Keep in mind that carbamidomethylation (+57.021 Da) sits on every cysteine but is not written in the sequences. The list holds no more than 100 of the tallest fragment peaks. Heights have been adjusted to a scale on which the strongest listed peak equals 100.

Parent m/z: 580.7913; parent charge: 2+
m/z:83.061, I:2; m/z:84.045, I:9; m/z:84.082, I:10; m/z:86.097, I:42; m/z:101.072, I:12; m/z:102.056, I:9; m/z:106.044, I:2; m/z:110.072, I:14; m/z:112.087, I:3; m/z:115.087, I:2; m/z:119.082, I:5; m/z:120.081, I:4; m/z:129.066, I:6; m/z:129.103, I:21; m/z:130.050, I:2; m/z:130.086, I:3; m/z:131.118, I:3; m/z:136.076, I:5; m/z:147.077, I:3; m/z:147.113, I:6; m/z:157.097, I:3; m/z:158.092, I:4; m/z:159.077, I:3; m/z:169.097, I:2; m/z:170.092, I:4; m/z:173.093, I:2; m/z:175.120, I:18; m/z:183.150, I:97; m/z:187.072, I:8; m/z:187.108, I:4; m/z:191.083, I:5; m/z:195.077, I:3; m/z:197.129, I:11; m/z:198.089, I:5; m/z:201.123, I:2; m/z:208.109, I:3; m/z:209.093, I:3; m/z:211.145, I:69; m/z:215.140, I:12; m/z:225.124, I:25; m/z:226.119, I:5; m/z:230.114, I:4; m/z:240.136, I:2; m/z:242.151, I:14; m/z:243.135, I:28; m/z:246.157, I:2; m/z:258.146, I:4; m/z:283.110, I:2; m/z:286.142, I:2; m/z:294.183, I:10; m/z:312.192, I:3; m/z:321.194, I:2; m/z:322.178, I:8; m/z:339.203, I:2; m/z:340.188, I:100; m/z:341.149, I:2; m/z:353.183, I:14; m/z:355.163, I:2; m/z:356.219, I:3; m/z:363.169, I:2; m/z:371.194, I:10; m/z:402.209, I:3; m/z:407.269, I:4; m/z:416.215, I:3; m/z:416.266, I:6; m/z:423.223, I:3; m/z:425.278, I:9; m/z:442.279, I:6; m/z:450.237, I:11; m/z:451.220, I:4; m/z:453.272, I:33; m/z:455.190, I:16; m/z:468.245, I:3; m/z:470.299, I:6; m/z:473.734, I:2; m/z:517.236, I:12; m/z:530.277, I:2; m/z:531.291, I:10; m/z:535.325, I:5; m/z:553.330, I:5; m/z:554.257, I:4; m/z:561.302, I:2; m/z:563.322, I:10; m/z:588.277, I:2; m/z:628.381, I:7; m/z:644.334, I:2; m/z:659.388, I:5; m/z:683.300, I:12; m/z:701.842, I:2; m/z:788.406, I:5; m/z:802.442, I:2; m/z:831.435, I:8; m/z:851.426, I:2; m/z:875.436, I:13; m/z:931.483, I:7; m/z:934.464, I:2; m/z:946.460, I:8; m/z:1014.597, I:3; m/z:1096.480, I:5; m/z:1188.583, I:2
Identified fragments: 175.120 = y1 +R | 246.157 = y2 +A | 442.279 = y4 +PV | 628.381 = y6 +SV | 788.406 = y7 +C | 875.436 = y8 +S | 187.072 = b2 +DA | 286.142 = b3 +V | 158.092 = y1-17 | 355.163 = b4-18 | 159.077 = a2 | 258.146 = a3 | 112.087 = Imm-R-17
Top candidate: DAVSCSVPVAR (confidence 90%)
Modifications: only the fixed ones; Share of listed intensity explained: 8%; Cleavages seen: 7 of 10; Protein's organism: Streptomyces rimosus

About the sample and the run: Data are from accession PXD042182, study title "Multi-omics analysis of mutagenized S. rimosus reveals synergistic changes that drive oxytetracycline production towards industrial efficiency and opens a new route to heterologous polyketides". Sample origin: Streptomyces rimosus subsp. rimosus. The sample: material: cells. Protein cleavage by trypsin. Note that the instrument was Q Exactive HF. Multiply charged fragments may be listed at their singly charged m/z, since the data were charge-deconvoluted.